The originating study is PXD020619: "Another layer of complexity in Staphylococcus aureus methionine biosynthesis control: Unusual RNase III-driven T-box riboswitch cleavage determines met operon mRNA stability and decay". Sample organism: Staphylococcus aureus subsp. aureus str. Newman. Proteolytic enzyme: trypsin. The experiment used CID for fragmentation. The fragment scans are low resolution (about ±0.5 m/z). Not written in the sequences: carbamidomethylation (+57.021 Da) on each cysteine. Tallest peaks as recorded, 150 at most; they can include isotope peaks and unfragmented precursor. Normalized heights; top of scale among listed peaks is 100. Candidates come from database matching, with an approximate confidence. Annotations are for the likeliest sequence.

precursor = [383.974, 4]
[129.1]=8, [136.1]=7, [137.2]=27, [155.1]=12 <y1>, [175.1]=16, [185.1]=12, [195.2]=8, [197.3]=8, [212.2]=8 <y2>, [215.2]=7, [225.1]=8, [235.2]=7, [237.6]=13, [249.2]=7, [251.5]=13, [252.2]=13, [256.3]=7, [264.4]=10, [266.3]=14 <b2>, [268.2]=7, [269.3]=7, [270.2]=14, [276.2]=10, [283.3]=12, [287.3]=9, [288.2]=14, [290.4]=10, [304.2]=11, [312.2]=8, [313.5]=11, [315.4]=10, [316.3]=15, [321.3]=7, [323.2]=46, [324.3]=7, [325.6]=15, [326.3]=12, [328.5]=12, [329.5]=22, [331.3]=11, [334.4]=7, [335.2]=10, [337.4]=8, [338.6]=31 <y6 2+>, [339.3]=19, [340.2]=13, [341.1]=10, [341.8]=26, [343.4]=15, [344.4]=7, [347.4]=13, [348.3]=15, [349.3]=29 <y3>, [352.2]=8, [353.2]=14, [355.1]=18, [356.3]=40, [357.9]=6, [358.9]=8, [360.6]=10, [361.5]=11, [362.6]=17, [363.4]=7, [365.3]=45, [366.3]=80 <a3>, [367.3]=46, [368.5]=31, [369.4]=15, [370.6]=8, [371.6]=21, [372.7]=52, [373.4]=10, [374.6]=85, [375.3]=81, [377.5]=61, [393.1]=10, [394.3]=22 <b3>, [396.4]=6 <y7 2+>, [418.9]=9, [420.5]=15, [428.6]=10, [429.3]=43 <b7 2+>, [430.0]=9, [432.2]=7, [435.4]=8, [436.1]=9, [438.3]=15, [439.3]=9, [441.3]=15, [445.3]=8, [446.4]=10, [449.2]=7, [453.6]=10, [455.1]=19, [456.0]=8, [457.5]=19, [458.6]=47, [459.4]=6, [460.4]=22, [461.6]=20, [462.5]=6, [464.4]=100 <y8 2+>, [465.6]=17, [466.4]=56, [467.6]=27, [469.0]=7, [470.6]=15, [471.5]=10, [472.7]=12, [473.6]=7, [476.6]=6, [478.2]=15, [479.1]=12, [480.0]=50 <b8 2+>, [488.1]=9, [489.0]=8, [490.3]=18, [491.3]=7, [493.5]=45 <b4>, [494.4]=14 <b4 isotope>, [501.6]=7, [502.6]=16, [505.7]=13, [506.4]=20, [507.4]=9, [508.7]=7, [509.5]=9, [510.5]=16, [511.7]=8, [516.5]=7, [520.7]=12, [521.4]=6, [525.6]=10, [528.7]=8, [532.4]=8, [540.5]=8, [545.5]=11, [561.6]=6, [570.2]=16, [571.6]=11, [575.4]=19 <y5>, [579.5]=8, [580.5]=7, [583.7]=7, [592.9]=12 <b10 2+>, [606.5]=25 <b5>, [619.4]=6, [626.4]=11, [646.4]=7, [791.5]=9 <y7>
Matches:
  R[+10.0083]VQVIK[+8.0142]DTPEHGK[+8.0142] (prob. 0.99)
Mods: a heavy SILAC label on R1, a heavy SILAC label on K6 and a heavy SILAC label on K13
Formula: C47[13C]18H111N13[15N]8O20
Backbone bonds with an ion: 10 of 12
Source protein: Probable malate:quinone oxidoreductase 2 (mqo2, P65424)
Position in protein: 397-409
Organism: Staphylococcus aureus